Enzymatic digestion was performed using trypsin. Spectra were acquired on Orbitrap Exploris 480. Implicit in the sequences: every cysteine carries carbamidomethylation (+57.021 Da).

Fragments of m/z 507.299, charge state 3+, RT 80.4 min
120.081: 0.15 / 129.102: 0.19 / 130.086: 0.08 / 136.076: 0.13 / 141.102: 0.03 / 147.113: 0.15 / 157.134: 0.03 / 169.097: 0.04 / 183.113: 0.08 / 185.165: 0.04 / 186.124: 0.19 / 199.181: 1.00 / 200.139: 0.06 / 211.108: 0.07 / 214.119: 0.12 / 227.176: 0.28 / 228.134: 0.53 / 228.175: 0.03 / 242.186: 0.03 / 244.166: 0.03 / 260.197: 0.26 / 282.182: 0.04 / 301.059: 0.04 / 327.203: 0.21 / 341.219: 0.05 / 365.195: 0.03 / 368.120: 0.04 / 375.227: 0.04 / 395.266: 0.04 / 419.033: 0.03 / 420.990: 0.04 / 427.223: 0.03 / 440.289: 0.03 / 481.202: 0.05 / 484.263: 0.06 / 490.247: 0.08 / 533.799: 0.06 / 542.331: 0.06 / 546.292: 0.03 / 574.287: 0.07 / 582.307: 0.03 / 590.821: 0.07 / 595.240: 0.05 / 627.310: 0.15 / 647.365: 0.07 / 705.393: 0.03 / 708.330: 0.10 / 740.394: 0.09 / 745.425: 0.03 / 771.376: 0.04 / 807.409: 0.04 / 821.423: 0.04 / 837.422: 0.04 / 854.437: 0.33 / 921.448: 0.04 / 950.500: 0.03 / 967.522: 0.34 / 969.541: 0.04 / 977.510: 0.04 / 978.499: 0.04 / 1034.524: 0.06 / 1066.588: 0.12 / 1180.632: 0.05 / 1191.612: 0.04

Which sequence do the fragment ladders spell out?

The precursor at m/z 507.299 with charge 3+ has a neutral mass of 1518.875 Da.

The y ladder begins at 19.018 (water plus a proton) and is read from the C-terminus:
y1 147.113: +128.095 = K
y2 260.197: +113.084 = L/I
y3 375.227: +115.030 = D
y4 490.247: +115.020 = D
y5 627.310: +137.063 = H
y6 740.394: +113.084 = L/I
y7 854.437: +114.043 = N
y8 967.522: +113.085 = L/I
y9 1066.588: +99.066 = V
y10 1180.632: +114.044 = N
From the final y ion to the full peptide (MH+): 339.25 = a gap, not read here

These steps get as far as <gap 339.25>NVLNLHDDLK, leaving the gaps open. Mass does not tell L from I, so L stands for either.

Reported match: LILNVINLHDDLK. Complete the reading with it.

The gap of 339.25 is LIL, calculated 339.252.
Calculated mass 1518.877 Da; observed 1518.875 Da.

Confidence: 0.99
Fragment ions: 129.102 = y1-H2O; 130.086 = y1-NH3; 147.113 = y1; 186.124 = int. NV-CO; 199.181 = a2; 200.139 = int. LN-CO; 214.119 = int. NV; 227.176 = b2; 228.134 = int. LN; 242.186 = y2-H2O; 260.197 = y2; 327.203 = int. LNV; 341.219 = int. ILN; 365.195 = int. NLH; 368.120 = int. HDD; 375.227 = y3; 440.289 = int. ILNV; 481.202 = int. LHDD; 484.263 = y8 2+; 490.247 = y4; 533.799 = y9 2+; 582.307 = y10-NH3 2+; 590.821 = y10 2+; 627.310 = y5; 647.365 = y11 2+; 740.394 = y6; 854.437 = y7; 950.500 = y8-NH3; 967.522 = y8; 1066.588 = y9; 1180.632 = y10